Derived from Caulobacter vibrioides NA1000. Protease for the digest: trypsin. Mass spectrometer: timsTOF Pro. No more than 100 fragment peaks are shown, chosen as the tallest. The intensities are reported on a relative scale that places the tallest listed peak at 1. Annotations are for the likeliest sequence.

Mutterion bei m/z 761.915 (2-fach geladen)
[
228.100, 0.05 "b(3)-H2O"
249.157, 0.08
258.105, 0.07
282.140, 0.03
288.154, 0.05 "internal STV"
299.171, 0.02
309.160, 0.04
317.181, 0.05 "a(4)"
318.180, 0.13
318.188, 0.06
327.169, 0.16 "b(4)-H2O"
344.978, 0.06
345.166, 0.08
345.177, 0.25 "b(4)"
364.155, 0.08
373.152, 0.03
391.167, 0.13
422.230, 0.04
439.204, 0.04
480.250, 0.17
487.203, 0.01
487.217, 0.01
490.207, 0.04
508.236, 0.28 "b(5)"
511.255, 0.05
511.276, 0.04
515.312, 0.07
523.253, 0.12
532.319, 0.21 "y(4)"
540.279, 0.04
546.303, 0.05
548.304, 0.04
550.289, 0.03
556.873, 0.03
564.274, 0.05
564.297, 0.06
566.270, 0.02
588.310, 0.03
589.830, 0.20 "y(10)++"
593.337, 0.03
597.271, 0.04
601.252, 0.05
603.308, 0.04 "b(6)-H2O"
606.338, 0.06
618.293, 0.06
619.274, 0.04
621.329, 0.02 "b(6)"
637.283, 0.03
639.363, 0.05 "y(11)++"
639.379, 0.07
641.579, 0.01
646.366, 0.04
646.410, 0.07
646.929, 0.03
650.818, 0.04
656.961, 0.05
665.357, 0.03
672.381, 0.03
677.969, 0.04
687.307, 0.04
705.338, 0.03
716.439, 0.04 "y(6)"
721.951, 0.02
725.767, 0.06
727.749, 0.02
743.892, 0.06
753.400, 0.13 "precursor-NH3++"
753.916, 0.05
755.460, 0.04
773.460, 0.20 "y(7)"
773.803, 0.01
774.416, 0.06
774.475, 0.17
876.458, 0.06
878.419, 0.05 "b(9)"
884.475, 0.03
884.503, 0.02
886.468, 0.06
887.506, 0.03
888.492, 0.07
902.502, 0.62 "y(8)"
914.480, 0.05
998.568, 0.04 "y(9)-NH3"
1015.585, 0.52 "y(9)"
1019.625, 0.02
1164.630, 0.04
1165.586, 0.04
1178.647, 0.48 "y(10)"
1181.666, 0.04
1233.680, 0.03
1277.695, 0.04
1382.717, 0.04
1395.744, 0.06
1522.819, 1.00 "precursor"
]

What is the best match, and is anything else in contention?
GSTVYIEGALQTRK
Conf.: 99%

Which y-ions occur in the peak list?
y4, y6, y7, y8, y9, y10 and y11.

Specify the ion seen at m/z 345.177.
mz=345.177; ion=b(4); description=the first 4 residues (GSTV), charge 1+

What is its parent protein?
Single-stranded DNA-binding protein (ssb, Q9A894), residues 75 to 88.

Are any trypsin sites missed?
1 altogether: after R13.